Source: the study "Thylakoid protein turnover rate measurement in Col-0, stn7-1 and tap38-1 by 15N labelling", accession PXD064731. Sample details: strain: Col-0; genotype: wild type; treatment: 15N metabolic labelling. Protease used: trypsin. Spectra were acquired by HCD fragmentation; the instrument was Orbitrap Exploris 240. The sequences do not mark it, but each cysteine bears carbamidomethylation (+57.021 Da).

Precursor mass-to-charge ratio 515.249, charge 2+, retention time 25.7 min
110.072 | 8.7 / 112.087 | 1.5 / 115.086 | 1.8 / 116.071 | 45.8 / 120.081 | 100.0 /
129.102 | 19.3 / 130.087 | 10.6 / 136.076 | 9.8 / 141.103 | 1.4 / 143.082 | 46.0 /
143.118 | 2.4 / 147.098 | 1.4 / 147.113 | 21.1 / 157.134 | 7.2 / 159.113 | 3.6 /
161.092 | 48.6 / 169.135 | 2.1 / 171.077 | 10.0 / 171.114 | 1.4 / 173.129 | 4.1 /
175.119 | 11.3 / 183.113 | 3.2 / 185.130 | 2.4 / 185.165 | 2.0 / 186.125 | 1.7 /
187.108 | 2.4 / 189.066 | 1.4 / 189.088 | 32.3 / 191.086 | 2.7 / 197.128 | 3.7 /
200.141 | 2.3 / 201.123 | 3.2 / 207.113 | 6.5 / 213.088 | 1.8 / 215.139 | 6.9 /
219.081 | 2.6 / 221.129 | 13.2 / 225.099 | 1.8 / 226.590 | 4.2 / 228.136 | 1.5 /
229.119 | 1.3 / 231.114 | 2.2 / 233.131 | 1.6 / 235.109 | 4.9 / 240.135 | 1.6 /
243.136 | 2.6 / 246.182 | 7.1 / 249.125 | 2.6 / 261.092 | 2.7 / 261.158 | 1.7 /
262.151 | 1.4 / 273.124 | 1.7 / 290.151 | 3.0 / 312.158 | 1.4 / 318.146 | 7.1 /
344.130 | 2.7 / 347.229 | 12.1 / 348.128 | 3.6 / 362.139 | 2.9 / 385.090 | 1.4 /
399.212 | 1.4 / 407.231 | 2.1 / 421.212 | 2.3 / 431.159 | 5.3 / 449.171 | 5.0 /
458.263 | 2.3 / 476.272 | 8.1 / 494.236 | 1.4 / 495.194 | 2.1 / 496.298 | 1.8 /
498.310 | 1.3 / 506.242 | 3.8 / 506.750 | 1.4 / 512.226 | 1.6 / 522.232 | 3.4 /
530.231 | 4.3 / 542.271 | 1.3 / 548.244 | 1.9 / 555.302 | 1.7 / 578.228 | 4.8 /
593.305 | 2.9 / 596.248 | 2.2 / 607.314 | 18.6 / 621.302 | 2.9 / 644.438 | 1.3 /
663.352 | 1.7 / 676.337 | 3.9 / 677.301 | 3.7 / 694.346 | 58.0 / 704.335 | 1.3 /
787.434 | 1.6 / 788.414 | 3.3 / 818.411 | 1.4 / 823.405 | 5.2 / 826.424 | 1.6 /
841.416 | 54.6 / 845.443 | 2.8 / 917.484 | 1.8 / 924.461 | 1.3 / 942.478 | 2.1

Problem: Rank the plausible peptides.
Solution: STFSMETVK
Conf.: 0.99

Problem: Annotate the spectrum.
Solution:
y1 147.113
y2 246.182
y3 347.229
y4 476.272
y5 607.314
y6 694.346
y7 841.416
y7 2+ 421.212
b2 189.088
y1-H2O 129.102
y1-NH3 130.087
y4-H2O 458.263
y6-H2O 676.337
y7-H2O 823.405
y8-H2O 924.461
b2-H2O 171.077
b3-H2O 318.146
a2 161.092
prec-H2O 2+ 506.242
TV-CO internal 173.129
TV-H2O internal 183.113
SM-CO internal 191.086
TV internal 201.123
FS-CO internal 207.113
SM internal 219.081
TF-CO internal 221.129
TF-H2O internal 231.114
FS internal 235.109
TF internal 249.125
ME internal 261.092
MET-H2O internal 344.130
MET internal 362.139
SMET internal 449.171
FSME internal 495.194
imm. F 120.081